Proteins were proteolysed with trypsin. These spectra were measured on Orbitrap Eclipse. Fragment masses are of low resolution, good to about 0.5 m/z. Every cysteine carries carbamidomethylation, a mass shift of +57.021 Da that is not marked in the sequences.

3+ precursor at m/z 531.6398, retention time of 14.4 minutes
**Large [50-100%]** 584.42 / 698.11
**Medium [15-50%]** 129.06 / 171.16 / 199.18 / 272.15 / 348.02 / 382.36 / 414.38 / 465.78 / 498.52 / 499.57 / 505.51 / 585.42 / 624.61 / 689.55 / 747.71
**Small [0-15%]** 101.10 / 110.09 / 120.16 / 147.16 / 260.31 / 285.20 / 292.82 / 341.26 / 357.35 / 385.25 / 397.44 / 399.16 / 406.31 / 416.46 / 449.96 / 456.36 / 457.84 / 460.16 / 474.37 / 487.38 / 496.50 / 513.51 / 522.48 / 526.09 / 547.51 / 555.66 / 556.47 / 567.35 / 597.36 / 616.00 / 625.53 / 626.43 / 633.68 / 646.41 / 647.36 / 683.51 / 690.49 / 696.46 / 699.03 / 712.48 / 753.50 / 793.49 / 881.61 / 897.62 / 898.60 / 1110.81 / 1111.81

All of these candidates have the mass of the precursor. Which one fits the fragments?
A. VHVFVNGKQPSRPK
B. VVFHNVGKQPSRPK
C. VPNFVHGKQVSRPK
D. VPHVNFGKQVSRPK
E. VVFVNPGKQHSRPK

Option: B; peptide: VVFHNVGKQPSRPK. Compare the matched b and y ions: 14 for A, 18 for B, 9 for C, 9 for D and 7 for E.

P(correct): 99%
Assigned peaks: y1 (147.16), y4 (487.38), y5 (584.42), y5^2 (292.82), y6 (712.48), y8 (897.62), y10 (1110.81), y11^2 (624.61), y12^2 (698.11), y12^3 (465.78), y13^2 (747.71), b2 (199.18), b6 (696.46), b7 (753.50), b8 (881.61), b9^2 (505.51), y1-H2O (129.06), y3-H2O (382.36), y5-NH3 (567.35), b9-H2O^2 (496.50), a2 (171.16), immonium H (110.09), immonium F (120.16), y5+i (585.42), y8+i (898.60), y10+i (1111.81)